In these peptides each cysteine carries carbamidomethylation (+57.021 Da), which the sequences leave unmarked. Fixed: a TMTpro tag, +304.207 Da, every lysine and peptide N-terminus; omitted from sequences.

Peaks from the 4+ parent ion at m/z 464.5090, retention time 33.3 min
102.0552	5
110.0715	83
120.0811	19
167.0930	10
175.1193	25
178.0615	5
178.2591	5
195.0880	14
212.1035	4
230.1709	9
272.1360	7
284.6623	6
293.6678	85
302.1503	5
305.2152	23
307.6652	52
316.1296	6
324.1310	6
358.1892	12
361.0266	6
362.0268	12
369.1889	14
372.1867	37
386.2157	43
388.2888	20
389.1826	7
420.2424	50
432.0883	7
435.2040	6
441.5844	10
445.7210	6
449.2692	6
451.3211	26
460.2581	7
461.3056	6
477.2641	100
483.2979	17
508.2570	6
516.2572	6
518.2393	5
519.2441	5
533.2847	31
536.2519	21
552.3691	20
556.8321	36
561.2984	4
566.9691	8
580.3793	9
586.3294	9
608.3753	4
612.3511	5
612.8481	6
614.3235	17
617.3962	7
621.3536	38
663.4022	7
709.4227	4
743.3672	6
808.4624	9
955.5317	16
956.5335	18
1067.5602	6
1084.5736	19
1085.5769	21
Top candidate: DGHEFKFPNR
Assignment confidence: 99%
Could also be: nothing close
Formula: C72[13C]14H129N19[15N]4O22
Monoisotopic mass: 1854.0034 Da
Error: +1.9 ppm
Explained intensity: 64%
Bond coverage: 8 of 9
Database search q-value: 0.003
Species: Mus musculus
Termini: one end was not made by the enzyme
Peak labels: b2 477.2641, imm(H) 110.0715, b3++ 307.6652, b1 420.2424, y3 386.2157, y7++ 621.3536, b4++ 372.1867, y6++ 556.8321, y4 533.2847, y1 175.1193, tag ion 305.2152, imm(F) 120.0811, y5++ 483.2979, b3 614.3235, GH internal 195.0880, y3-NH3 369.1889, GH-CO internal 167.0930, b6+++ 441.5844, FK internal 580.3793, a3 586.3294, y8+++ 460.2581, y2-NH3 272.1360, GHE internal 324.1310, a2 449.2692, y4-NH3 516.2572, b5++ 445.7210, b4 743.3672, y7-H2O++ isotope 612.8481, imm(E) 102.0552, y7-H2O++ 612.3511, PN internal 212.1035, EFK internal 709.4227

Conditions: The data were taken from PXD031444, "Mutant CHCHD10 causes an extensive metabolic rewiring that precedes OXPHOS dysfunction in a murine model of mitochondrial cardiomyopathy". Sample source (organism): Mus musculus. Recorded for this sample: material: heart. The enzyme used for digestion was trypsin. Measured on Orbitrap Fusion Lumos (HCD).